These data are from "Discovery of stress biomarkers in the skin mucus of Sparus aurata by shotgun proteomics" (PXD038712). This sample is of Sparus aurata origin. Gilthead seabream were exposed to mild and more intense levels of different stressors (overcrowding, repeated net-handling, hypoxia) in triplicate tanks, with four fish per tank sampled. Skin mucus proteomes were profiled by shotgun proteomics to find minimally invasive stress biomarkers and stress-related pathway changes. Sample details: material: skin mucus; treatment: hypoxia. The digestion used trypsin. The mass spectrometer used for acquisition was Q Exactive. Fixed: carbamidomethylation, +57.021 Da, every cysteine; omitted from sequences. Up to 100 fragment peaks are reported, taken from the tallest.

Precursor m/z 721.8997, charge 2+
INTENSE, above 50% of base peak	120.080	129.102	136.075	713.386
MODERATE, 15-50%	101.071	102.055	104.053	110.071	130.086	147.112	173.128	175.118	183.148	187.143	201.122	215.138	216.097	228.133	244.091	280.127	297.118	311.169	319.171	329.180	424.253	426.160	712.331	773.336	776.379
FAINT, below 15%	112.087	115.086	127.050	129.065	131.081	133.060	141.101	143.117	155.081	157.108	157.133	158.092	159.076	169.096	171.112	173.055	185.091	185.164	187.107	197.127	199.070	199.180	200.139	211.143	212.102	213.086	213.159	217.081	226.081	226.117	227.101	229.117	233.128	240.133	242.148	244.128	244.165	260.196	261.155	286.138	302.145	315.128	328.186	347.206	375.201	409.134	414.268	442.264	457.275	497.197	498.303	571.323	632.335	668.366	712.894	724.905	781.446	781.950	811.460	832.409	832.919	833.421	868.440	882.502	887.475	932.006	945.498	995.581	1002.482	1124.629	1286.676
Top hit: RLVELAEALESGR
Assignment confidence: 0.99
Modified residues: none; Molecular formula: C61H107N19O21; Monoisotopic mass: 1441.7889 Da; Explained intensity: 18%; Bonds covered: 8 of 12; From protein: Zgc:152830 (zgc:152830, A0A671U9K6); Organism: Sparus aurata; Measured neutral mass: 1441.785 Da; Residues the ladder does not order: L2-E4, A6-E7, S11-G12
Annotated peaks: 175.118: y1 | 319.171: y3 | 632.335: y6 | 832.409: y8 | 945.498: y9 | 1286.676: y12 | 498.303: b4 | 811.460: b7 | 882.502: b8 | 995.581: b9 | 1124.629: b10 | 157.108: y1-H2O | 158.092: y1-NH3 | 302.145: y3-NH3 | 712.894: prec-H2O++ | 713.386: prec-NH3++ | 102.055: immonium E | 112.087: immonium R-NH3